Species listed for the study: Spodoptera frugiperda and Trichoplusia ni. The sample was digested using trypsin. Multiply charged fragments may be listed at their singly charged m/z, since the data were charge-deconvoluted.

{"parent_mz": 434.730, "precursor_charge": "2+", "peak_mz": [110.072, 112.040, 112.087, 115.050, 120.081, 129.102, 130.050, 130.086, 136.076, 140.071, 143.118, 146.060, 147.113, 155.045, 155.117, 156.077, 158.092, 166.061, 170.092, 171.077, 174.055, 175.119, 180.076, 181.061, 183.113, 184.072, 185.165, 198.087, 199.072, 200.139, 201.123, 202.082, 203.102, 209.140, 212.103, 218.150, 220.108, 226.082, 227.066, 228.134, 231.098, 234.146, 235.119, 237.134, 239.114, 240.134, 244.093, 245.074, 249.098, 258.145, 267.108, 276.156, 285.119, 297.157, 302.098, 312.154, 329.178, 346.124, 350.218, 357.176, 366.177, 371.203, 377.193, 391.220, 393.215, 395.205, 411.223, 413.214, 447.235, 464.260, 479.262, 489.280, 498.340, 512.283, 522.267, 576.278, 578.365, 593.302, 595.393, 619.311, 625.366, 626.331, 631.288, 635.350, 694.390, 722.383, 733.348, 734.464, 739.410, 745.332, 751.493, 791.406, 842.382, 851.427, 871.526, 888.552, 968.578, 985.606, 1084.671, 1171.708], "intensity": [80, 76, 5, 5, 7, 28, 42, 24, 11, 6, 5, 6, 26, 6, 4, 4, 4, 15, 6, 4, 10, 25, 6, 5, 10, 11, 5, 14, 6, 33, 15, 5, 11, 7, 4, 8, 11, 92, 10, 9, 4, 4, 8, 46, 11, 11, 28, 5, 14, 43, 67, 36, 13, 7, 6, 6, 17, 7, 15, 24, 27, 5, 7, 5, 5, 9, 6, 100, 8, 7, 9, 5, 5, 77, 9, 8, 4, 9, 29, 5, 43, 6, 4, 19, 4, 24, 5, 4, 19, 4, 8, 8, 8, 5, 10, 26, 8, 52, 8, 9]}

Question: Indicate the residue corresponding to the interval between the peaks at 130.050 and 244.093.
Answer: Gap: 114.043 | Match: asparagine (N) | Residue mass: 114.043

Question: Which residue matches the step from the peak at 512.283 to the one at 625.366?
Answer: gap=113.083; residue=leucine or isoleucine (L/I); residue mass=113.084

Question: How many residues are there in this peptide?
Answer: Residue count: 7.

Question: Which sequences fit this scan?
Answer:
* [Acetyl]-SNLVHEK [firm]

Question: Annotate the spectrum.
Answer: y3 = 413.214, b2-H2O = 226.082, immonium H = 110.072, y4 = 512.283, internal HE = 267.108, internal VH = 237.134, y5 = 625.366, y2-H2O = 258.145, b1 = 130.050, y2 = 276.156, internal NL-CO = 200.139, b2 = 244.093, y1-H2O = 129.102, internal VHE = 366.177, y1 = 147.113, y6-NH3 = 722.383, y1-NH3 = 130.086, b3 = 357.176, y6 = 739.410, a3 = 329.178, internal LVH = 350.218, internal HE-H2O = 249.098, internal HE-CO = 239.114, b2-NH3 = 227.066, internal NL = 228.134, y3-H2O = 395.205, b5 = 593.302, internal LVHE = 479.262, b5-NH3 = 576.278, internal VH-CO = 209.140, internal NLVH = 464.260, b5++ = 297.157